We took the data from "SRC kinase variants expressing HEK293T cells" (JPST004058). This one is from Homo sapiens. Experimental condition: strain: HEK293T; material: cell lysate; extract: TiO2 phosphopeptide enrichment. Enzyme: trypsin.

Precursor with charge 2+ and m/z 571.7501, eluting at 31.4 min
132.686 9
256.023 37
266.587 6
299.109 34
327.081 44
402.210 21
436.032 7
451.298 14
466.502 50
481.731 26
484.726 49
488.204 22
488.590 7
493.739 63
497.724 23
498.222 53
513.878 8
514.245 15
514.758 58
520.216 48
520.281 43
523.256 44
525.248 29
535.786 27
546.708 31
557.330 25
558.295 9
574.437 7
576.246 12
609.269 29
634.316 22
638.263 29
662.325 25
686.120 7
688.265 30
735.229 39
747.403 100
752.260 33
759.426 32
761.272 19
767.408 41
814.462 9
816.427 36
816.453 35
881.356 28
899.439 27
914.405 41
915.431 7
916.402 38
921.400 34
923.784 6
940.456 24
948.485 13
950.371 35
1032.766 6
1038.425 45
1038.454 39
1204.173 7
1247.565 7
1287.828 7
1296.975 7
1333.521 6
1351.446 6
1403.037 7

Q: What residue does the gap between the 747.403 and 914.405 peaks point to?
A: The gap comes to 167.002. The residue that fits is serine (S) with phosphorylation, residue mass 166.998.

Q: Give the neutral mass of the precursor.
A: The m/z less the proton mass (1.00728), all multiplied by 2, is 1141.486 Da.

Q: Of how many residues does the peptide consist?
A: It contains 9 residues.

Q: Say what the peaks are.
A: 520.281: y4; 634.316: y5; 747.403: y6; 914.405: y7; 752.260: b6; 816.427: y7-H3PO4; 525.248: b5-H3PO4; 735.229: b6-NH3

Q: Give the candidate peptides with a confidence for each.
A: NNS[Phospho]LNELMK
Confidence in the match: 99%
Lower-ranked matches: none close

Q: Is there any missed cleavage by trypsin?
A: Count: 0.

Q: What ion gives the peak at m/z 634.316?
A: The peak at m/z 634.316 is the ion y5, which here means the last 5 residues (NELMK), charge 1+.

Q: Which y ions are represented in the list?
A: y4, y5, y6 and y7.

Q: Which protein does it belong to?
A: Protein strawberry notch homolog 1 (SBNO1, A3KN83), residues 160 to 168.